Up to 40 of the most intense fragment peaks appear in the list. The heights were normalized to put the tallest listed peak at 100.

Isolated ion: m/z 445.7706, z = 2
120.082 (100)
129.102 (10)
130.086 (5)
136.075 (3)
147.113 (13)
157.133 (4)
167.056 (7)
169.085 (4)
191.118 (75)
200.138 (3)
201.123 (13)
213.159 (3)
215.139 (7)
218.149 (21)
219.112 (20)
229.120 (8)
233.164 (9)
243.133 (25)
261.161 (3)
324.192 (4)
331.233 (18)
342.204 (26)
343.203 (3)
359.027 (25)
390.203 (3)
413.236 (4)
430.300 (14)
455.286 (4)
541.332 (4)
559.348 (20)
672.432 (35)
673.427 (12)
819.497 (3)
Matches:
* AFLEVLAK [99%]
Mods: none | Chemical formula: C43H71N9O11 | Monoisotopic mass: 889.5273 Da | Mass error: -0.7 ppm | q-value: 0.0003
Assignments: immonium F 120.082, a2 191.118, y6 672.432, internal LEV 342.204, internal LE 243.133, y2 218.149, y5 559.348, b2 219.112, y3 331.233, y4 430.300, y1 147.113, y2-NH3 201.123, y1-H2O 129.102, internal FL-CO 233.164, internal EV 229.120, internal LE-CO 215.139, y1-NH3 130.086, internal LEV-H2O 324.192, internal EVLA 413.236, internal LEVL 455.286, y5-H2O 541.332, internal VL 213.159, y7 819.497, y2-H2O 200.138, internal FL 261.161, internal FLE 390.203

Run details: The material is from Rattus norvegicus. Experimental condition: material: neonatal cardiomyocyte and sympathetic neuron co-culture cells; treatment: co-culture with sympathetic stellate neurons. Peptides were produced with trypsin as the protease. What were the spectra measured on? Q Exactive.